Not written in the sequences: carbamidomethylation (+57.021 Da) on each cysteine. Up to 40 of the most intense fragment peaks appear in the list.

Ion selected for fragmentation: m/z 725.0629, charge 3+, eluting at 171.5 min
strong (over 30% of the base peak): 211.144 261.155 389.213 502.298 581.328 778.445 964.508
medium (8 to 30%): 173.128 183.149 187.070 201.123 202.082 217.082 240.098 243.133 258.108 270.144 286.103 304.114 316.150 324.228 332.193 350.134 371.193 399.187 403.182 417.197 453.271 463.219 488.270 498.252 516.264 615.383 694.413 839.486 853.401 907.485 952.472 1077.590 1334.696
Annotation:
* 261.155 = y3
* 332.193 = y4
* 389.213 = y5
* 502.298 = y6
* 615.383 = y7
* 778.445 = y8
* 907.485 = y9
* 964.508 = y10
* 1077.590 = y11
* 1334.696 = y13
* 201.123 = b2
* 417.197 = b4
* 516.264 = b5
* 839.486 = b8
* 270.144 = b3-H2O
* 399.187 = b4-H2O
* 498.252 = b5-H2O
* 173.128 = a2
* 488.270 = a5
* 183.149 = internal PL-CO
* 187.070 = internal GE
* 211.144 = internal PL
* 217.082 = internal SE
* 240.098 = internal EQ-H2O
* 243.133 = internal IE
* 258.108 = internal EQ
* 286.103 = internal SSE-H2O
* 304.114 = internal SSE
* 316.150 = internal SEV
* 324.228 = internal PLI
* 350.134 = internal GEY
* 371.193 = internal IEQ
* 403.182 = internal SSEV
* 453.271 = internal PLIE
* 463.219 = internal IGEY
* 581.328 = internal PLIEQ
* 694.413 = internal PLIEQI
Suggested sequence: LSSEVPLIEQIGEYIIGAGGK
Posterior probability: 99%
Elemental formula: C98H161N23O32
Monoisotopic mass: 2172.1678 Da
Explained intensity: 96%
Bond coverage: 13 of 20
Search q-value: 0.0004
Protein: Octaprenyl diphosphate synthase (ispB, Q1LIP7)
Protein's organism: Cupriavidus metallidurans
Neutral mass: 2172.167 Da
Order taken from the database: L1-S2, S3-E4, P6-I8, E9-Q10, G19-K21

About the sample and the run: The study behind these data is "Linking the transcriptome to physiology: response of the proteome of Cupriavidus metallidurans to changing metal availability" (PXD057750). Taxon: Cupriavidus metallidurans CH34. Sample conditions: medium: Tris-buffered mineral salt medium with sodium gluconate. Proteolysis: trypsin. The instrument was Orbitrap Exploris 480, and the fragmentation method was HCD.